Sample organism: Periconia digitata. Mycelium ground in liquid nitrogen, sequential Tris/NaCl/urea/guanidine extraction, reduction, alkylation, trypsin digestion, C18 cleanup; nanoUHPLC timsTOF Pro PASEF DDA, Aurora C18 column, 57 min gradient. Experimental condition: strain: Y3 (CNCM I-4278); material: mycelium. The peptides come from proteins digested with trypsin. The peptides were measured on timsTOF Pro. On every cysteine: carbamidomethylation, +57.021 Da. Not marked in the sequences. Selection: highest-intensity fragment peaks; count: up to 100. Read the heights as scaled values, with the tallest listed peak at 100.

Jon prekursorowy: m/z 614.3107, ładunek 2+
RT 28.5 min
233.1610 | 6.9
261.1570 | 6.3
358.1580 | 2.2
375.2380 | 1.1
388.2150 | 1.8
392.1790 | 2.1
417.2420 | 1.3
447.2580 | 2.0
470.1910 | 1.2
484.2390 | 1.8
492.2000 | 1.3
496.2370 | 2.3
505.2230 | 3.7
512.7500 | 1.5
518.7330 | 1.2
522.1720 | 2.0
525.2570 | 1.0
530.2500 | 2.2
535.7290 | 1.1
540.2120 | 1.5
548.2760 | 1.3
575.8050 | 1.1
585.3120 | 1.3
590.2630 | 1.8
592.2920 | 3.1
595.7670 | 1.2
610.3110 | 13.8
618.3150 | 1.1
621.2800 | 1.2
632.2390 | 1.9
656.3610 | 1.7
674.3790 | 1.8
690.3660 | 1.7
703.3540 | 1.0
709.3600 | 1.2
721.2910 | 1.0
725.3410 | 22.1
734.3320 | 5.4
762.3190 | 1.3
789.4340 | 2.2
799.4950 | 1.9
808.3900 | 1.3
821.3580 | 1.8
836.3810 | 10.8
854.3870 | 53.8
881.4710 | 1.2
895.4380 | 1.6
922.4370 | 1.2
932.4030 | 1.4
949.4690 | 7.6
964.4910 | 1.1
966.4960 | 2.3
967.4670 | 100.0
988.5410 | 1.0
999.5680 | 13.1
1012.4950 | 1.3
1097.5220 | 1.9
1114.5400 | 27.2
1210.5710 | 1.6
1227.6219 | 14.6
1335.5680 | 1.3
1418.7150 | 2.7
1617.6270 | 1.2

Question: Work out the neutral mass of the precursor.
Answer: 1226.607 Da, which is the difference m/z − 1.00728 multiplied by 2.

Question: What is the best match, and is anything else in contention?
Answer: IFLEDYNVSK
Probability correct: 99%

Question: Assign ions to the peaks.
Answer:
- 233.16: a2
- 261.16: b2
- 358.16: internal LED
- 447.26: y4
- 484.24: y8²⁺
- 610.31: y5
- 618.32: b5
- 725.34: y6
- 836.38: y7-H2O
- 854.39: y7
- 949.47: y8-H2O
- 967.47: y8
- 1097.52: y9-NH3
- 1114.54: y9
- 1227.62: precursor